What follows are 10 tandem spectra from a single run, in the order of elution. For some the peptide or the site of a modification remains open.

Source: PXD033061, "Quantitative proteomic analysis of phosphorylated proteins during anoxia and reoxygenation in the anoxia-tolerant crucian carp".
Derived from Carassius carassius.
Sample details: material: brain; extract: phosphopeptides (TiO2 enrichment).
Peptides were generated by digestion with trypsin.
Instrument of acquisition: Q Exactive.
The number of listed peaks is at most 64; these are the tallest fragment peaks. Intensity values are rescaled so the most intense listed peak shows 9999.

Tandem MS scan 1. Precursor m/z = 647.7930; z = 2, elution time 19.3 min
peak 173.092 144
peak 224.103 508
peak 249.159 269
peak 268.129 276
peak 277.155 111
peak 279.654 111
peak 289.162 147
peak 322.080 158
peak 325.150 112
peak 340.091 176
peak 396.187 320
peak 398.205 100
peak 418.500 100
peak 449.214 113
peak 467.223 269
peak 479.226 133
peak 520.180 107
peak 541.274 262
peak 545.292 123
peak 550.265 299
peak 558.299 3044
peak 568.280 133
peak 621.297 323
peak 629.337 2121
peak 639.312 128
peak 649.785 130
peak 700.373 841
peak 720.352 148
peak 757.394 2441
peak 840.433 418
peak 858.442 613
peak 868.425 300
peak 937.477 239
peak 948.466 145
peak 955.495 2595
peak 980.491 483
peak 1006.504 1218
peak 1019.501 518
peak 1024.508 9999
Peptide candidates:
1. ATS[Phospho]PTGAAPATGGR | 0.98
Fragment matches:
289.162,y3+
558.299,y6+
629.337,y7+
700.373,y8+
757.394,y9+
858.442,y10+
955.495,y11+
173.092,b2+
340.091,b3+
541.274,y6-NH3+
840.433,y10-H2O+
937.477,y11-H2O+
1024.508,y12-H3PO4+
322.080,b3-H2O+
520.180,b5-H2O+
639.312,b8-H3PO4+
398.205,PTGAA internal

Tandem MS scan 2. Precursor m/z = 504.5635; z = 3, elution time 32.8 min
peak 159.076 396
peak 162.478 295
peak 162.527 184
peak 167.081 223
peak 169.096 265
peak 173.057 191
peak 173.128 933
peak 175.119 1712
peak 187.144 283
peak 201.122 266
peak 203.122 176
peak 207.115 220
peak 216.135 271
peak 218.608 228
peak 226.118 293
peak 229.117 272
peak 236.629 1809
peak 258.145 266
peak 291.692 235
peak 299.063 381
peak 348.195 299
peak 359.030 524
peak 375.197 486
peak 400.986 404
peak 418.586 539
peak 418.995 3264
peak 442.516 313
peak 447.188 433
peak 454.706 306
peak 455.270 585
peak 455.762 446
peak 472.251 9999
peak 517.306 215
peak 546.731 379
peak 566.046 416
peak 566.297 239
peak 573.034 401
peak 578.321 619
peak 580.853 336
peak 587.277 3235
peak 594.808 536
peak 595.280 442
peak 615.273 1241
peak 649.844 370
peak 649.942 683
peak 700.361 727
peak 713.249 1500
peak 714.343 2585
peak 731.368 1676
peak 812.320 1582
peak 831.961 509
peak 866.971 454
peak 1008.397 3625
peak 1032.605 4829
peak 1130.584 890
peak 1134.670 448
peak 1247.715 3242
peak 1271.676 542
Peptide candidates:
1. SKSAS[Phospho]GDVLDPAER | 0.50
2. SKS[Phospho]ASGDVLDPAER | 0.45
Fragment matches, taking the likeliest candidate:
175.119,y1+
375.197,y3+
472.251,y4+
236.629,y4++
587.277,y5+
700.361,y6+
216.135,b2+
713.249,b7+
812.320,b8+
615.273,b7-H3PO4+
714.343,b8-H3PO4+
159.076,SA internal
169.096,PA internal
173.057,GD internal
201.122,LD-CO internal
229.117,LD internal

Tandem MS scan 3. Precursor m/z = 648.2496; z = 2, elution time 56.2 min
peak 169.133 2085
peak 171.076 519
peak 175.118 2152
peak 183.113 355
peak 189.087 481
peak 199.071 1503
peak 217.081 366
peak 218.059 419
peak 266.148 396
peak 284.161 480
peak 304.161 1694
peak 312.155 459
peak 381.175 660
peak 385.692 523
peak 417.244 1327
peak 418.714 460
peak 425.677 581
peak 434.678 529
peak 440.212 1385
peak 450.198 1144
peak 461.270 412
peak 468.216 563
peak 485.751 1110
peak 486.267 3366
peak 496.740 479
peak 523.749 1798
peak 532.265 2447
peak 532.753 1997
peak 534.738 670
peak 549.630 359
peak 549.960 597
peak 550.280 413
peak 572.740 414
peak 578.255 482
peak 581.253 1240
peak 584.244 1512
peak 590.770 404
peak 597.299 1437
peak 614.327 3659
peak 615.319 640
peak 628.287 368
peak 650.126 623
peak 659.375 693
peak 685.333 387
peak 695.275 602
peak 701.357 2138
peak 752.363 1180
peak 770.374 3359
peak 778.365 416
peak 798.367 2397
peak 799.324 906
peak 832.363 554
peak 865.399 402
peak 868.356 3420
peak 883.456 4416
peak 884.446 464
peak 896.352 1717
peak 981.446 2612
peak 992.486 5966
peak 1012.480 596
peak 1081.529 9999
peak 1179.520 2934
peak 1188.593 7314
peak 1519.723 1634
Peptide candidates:
1. ESLS[Phospho]SQS[Phospho]LER | 0.99
Fragment matches:
175.118,y1+
304.161,y2+
417.244,y3+
584.244,y4+
799.324,y6+
217.081,b2+
486.267,y4-H3PO4+
614.327,y5-H3PO4+
695.275,y5-NH3+
701.357,y6-H3PO4+
868.356,y7-H3PO4+
434.678,y7-H3PO4++
981.446,y8-H3PO4+
534.738,y9-H3PO4++
199.071,b2-H2O+
312.155,b3-H2O+
189.087,a2+

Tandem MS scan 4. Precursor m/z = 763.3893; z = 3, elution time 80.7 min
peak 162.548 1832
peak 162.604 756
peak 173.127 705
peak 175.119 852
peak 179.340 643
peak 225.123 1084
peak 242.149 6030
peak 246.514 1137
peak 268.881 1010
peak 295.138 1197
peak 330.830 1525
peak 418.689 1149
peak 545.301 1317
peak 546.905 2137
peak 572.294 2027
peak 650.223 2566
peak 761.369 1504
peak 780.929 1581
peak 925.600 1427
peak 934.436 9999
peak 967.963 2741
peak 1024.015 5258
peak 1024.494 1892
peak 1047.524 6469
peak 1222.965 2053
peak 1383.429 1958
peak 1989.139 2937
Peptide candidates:
1. LQLSTSLEGPSQISSTSPYHR | 0.90
Fragment matches:
175.119,y1+
572.294,y4+
934.436,y8+
1047.524,y9+
1024.015,y19++
242.149,b2+
225.123,b2-NH3+

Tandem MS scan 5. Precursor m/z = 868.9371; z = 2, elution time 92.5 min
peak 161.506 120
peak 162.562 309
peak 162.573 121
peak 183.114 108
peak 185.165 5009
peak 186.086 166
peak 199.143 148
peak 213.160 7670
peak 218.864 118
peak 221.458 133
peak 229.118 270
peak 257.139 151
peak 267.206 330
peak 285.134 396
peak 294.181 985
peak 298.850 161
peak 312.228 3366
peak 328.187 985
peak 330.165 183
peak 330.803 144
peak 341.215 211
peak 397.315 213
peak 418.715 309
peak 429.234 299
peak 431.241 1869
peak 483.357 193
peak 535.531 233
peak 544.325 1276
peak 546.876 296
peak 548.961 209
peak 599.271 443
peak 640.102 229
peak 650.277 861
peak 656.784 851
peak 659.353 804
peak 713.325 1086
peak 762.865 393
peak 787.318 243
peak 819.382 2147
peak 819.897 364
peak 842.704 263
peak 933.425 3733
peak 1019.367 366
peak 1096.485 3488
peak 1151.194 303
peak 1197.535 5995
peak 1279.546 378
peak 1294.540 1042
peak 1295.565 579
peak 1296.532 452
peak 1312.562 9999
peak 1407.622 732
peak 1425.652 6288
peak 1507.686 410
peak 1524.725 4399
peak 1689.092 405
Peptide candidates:
1. LVVIDTYNC[Carbamidomethyl]DLHFK | 0.99
Fragment matches:
294.181,y2+
431.241,y3+
544.325,y4+
659.353,y5+
819.382,y6+
933.425,y7+
1096.485,y8+
1197.535,y9+
599.271,y9++
1312.562,y10+
656.784,y10++
1425.652,y11+
713.325,y11++
1524.725,y12+
762.865,y12++
213.160,b2+
312.228,b3+
1507.686,y12-NH3+
185.165,a2+
199.143,VV internal
229.118,ID internal
257.139,HF-CO internal
285.134,HF internal
328.187,VID internal
330.165,IDT internal
429.234,VIDT internal

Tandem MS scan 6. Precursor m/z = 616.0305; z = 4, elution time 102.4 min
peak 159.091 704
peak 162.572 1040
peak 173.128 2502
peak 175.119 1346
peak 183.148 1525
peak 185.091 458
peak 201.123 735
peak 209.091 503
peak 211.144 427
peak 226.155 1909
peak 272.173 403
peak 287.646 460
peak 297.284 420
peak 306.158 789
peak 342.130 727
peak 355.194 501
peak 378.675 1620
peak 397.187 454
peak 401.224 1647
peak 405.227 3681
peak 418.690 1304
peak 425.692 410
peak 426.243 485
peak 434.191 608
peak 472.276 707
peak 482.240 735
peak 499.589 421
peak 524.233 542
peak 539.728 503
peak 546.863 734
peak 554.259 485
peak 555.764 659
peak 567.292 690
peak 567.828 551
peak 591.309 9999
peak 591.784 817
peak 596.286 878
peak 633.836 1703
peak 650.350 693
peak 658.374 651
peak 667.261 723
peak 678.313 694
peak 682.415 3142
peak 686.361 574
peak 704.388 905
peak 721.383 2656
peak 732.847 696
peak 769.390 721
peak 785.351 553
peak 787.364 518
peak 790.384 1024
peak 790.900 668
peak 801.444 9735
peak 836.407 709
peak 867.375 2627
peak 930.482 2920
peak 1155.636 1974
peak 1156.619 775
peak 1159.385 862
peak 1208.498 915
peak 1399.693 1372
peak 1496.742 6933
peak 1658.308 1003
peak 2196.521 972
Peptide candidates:
1. TVRS[Phospho]PYT[Phospho]PDEPKEPIWVMR | 0.90
2. TVRS[Phospho]PY[Phospho]TPDEPKEPIWVMR | 0.05
Fragment matches, taking the likeliest candidate:
175.119,y1+
306.158,y2+
405.227,y3+
591.309,y4+
704.388,y5+
801.444,y6+
401.224,y6++
930.482,y7+
1155.636,y9+
1399.693,y11+
1496.742,y12+
499.589,y12+++
787.364,y18+++
201.123,b2+
287.646,y4-NH3++
633.836,y10-H2O++
426.243,b4-H3PO4+
686.361,b6-H3PO4+
867.375,b7-H3PO4+
434.191,b7-H3PO4++
1208.498,b10-H3PO4+
173.128,a2+
183.148,PI-CO internal
211.144,PI internal
226.155,PK internal
342.130,PDE internal
355.194,EPK internal
159.091,imm. W

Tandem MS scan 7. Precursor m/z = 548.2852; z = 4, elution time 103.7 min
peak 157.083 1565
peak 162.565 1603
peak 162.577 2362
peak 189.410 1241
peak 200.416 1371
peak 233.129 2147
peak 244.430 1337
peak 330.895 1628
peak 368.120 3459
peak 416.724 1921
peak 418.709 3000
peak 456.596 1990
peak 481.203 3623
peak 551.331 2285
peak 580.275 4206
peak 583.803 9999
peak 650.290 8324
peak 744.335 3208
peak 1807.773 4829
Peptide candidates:
1. DHDIVISMLPYAFHPHVAK | 0.90
Fragment matches:
551.331,y5+
583.803,y10++
368.120,b3+
481.203,b4+
580.275,b5+

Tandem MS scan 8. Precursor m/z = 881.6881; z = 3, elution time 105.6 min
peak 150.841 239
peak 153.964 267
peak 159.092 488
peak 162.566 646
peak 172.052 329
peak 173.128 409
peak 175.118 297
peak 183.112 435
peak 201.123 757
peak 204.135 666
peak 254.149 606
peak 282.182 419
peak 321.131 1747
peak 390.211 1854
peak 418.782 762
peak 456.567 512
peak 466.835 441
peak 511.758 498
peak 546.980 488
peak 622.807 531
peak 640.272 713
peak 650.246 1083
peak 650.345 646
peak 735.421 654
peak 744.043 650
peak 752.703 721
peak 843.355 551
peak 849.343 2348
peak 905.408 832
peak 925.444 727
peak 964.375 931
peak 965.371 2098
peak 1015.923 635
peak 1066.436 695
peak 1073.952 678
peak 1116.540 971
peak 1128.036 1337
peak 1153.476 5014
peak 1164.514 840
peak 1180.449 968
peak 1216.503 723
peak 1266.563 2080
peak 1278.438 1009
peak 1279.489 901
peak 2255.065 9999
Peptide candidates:
1. LSAEDGGHEEQLVS[Phospho]FDNDDDWGK | 0.90
Fragment matches:
204.135,y2+
390.211,y3+
849.343,y7+
964.375,y8+
1278.438,y10+
201.123,b2+
1153.476,b11+
1266.563,b12+
1180.449,y10-H3PO4+
640.272,y11-H3PO4++
1216.503,y22-H3PO4++
183.112,b2-H2O+
254.149,b3-H2O+
173.128,a2+
159.092,imm. W

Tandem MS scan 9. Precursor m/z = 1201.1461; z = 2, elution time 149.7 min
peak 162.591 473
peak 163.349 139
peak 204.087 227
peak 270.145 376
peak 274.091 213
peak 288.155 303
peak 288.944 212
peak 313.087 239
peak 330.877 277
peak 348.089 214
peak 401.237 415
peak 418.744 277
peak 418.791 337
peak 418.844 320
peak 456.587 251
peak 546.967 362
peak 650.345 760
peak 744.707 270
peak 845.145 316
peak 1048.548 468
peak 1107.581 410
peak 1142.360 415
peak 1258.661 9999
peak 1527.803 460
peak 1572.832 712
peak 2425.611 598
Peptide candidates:
1. SSLLLDTVNSIPLSIQTDATQGK | 0.60
Fragment matches:
1048.548,y10+
1258.661,y12+
1572.832,y15+
288.155,b3+
401.237,b4+
270.145,b3-H2O+

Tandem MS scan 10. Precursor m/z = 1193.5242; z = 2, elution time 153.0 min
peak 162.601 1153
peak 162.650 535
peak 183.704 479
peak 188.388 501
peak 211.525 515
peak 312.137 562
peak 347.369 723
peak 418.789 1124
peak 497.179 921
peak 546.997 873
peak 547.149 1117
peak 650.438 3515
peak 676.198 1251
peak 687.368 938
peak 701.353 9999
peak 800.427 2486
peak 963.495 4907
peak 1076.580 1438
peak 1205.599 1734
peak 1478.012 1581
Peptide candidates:
1. [Gln->pyro-Glu]-QNS[Phospho]ATESAESIEIYVPEAQTR | 0.50
2. [Gln->pyro-Glu]-QNSAT[Phospho]ESAESIEIYVPEAQTR | 0.20
3. [Gln->pyro-Glu]-QNSATESAES[Phospho]IEIYVPEAQTR | 0.10
4. [Gln->pyro-Glu]-QNSATES[Phospho]AESIEIYVPEAQTR | 0.10
Fragment matches, taking the likeliest candidate:
701.353,y6+
800.427,y7+
963.495,y8+
1076.580,y9+
1205.599,y10+
547.149,b5-H2O+
676.198,b6-H2O+